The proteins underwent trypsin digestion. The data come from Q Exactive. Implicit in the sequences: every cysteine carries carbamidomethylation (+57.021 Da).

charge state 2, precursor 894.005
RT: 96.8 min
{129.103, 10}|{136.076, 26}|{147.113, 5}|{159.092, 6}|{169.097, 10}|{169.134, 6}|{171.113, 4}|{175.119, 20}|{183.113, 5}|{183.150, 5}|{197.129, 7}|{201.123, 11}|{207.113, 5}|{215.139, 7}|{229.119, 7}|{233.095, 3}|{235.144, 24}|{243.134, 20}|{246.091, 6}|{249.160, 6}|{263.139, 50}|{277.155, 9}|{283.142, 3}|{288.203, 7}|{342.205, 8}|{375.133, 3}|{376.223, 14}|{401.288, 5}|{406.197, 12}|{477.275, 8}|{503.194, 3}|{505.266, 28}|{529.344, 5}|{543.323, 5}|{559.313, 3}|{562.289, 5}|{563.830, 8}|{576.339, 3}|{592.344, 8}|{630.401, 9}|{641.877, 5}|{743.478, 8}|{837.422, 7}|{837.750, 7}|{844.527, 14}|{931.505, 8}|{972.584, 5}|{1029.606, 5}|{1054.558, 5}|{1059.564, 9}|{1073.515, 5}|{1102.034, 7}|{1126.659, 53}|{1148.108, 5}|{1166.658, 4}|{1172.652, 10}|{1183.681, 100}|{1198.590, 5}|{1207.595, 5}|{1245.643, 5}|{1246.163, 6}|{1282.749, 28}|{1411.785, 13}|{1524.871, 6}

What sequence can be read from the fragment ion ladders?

From precursor m/z 894.005 and charge 2+, the neutral mass comes to 1785.995 Da.

The y series is read from the C-terminus and starts from water plus a proton (19.018):
y1 175.119: +156.101 = R
y2 288.203: +113.084 = L/I
y3 401.288: +113.085 = L/I
y4 529.344: +128.056 = Q
y6 743.478: +214.134 = possibly L/I + T
y7 844.527: +101.049 = T
y8 972.584: +128.057 = Q
y9 1029.606: +57.022 = G
y10 1126.659: +97.053 = P
y11 1183.681: +57.022 = G
y12 1282.749: +99.068 = V
y13 1411.785: +129.036 = E
y14 1524.871: +113.086 = L/I
MH+ - last y ion: 262.13 = possibly V + Y

The b ladder begins at 1.007 (a proton) and is read from the N-terminus:
b2 263.139: +262.132 = possibly V + Y
b3 376.223: +113.084 = L/I
b4 505.266: +129.043 = E

From these steps alone: [262.132 Da]LEVGPGQT[214.134 Da]QLLR. Each L may be isoleucine.

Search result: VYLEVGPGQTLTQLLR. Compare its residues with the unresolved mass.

VY weighs 262.132, for the gap of 262.132.
LT weighs 214.132, for the gap of 214.134.
Total: 1785.999 Da calculated, 1785.995 Da from the precursor.

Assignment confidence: firm, 99%
What each peak is: 136.076: immonium Y; 175.119: y1; 197.129: TL-18 internal; 201.123: EV-28 internal; 215.139: TL internal; 229.119: EV internal; 235.144: a2; 243.134: LE internal; 249.160: YL-28 internal; 263.139: b2; 277.155: YL internal; 283.142: PGQ internal; 288.203: y2; 342.205: LEV internal; 376.223: b3; 401.288: y3; 406.197: YLE internal; 477.275: a4; 505.266: b4; 529.344: y4; 563.830: y10^2+; 592.344: y11^2+; 641.877: y12^2+; 743.478: y6; 844.527: y7; 972.584: y8; 1029.606: y9; 1126.659: y10; 1166.658: y11-17; 1183.681: y11; 1282.749: y12; 1411.785: y13; 1524.871: y14
Likely co-fragmented peptide: NMEQILQGSLMPALSR (2+, m/z 894.46): 246.091: b2; 375.133: b3; 503.194: b4; 543.323: y5; 931.505: y9; 1059.564: y10; 1172.652: y11